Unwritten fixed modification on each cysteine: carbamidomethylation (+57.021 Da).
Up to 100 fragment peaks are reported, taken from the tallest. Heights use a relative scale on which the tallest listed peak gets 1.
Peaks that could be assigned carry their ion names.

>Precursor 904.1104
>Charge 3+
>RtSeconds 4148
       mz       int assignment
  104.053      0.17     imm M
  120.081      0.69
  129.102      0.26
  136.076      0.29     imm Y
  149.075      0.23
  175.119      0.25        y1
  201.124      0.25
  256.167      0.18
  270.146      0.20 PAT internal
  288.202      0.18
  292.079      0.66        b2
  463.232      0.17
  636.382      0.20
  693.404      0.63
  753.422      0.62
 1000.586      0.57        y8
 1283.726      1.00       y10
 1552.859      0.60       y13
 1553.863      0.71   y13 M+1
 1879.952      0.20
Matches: {"MCLDQYSM(ox)LPATPWGVWEIIKR": "60%"}
Neutral mass: 2709.309 Da

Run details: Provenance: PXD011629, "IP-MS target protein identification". The sample: material: SDS-PAGE gel band of immunoprecipitate; treatment: immunoprecipitation with monoclonal antibody; extract: antibody pull-down, in-gel digest. Digestion protease: trypsin. Spectra were acquired by HCD fragmentation.